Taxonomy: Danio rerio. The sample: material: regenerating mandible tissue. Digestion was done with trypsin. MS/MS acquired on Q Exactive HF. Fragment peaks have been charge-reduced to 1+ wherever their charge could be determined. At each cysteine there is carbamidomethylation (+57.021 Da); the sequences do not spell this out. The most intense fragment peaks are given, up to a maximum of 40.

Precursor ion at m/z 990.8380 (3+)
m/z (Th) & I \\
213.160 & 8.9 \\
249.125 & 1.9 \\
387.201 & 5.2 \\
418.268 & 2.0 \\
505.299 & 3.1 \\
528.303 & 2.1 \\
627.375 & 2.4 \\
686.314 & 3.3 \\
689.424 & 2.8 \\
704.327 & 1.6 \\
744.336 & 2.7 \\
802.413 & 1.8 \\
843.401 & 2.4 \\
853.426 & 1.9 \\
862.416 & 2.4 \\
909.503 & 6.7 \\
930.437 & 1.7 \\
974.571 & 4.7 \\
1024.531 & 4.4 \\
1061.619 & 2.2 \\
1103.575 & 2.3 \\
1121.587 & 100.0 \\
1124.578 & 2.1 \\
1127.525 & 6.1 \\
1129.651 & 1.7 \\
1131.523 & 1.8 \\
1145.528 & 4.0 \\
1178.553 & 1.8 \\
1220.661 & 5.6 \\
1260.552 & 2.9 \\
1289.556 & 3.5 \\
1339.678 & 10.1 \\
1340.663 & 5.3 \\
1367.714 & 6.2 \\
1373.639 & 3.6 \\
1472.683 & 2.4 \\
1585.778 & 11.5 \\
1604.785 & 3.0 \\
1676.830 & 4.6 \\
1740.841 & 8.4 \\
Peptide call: LVISDVKPEDAGDYTFVPDGYALSLSAK (90%)
Modified residues: none
Molecular formula: C135H208N30O45
Precursor mass error: +0.4 ppm
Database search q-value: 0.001
From protein: Myosin binding protein Ca isoform X1 (mybpc2a, A0A0R4IGP9)
Organism: Danio rerio
Annotation: 213.160 (b(2)), 249.125 (internal-TF), 418.268 (y(4)), 505.299 (y(5)), 528.303 (b(5)), 627.375 (b(6)), 689.424 (y(7)), 909.503 (y(9)), 1024.531 (y(10)), 1103.575 (y(11)-H2O), 1121.587 (y(11)), 1220.661 (y(12)), 1339.678 (b(13)), 1367.714 (y(13)), 1585.778 (b(15)-H2O)